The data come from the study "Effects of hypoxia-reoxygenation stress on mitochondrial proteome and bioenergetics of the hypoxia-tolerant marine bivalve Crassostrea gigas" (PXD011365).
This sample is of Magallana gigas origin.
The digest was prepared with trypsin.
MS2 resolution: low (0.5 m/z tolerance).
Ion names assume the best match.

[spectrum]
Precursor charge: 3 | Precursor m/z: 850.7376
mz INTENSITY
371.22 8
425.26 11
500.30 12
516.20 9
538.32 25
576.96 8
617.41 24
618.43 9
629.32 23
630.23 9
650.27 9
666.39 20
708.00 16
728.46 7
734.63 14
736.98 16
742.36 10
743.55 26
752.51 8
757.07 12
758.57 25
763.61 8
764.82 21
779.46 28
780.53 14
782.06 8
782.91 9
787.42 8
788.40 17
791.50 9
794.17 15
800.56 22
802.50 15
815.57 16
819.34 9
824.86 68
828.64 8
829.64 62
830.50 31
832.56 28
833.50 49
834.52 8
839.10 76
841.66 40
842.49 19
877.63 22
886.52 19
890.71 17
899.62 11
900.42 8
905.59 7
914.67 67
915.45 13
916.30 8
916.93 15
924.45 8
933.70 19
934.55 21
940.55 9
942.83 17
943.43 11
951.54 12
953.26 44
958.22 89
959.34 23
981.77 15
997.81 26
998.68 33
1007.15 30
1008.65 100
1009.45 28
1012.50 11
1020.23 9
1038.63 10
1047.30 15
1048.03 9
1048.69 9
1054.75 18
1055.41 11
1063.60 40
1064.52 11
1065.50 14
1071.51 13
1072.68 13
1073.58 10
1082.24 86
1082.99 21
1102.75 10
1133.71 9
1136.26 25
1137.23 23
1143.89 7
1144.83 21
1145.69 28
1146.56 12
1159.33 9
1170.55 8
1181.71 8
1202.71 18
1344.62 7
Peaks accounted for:
  425.26 y(3) +YDK
  538.32 y(4) +L
  666.39 y(5) +Q
  779.46 y(6) +L
  951.54 y(8) +TA
  1065.50 y(9) +N
  841.66 y(15)++
  1071.51 b(10)
  1170.55 b(11) +V
  650.27 b(12)++ +E
  708.00 b(13)++ +D
  743.55 b(14)++ +A
  800.56 b(15)++ +N
  886.52 b(17)++ +TA
  1007.15 b(19)++ +LQ
  1063.60 b(20)++ +L
  1202.71 b(22)++ +YD
  780.53 y(6) 13C
Proposed sequence: TNIQSSTHDSVEDANTALQLYDK, 99%
Explained intensity: 18%; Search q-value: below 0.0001; Order not fixed by the main ion series: T1-H8, D9-S10, T16-A17, Y21-D22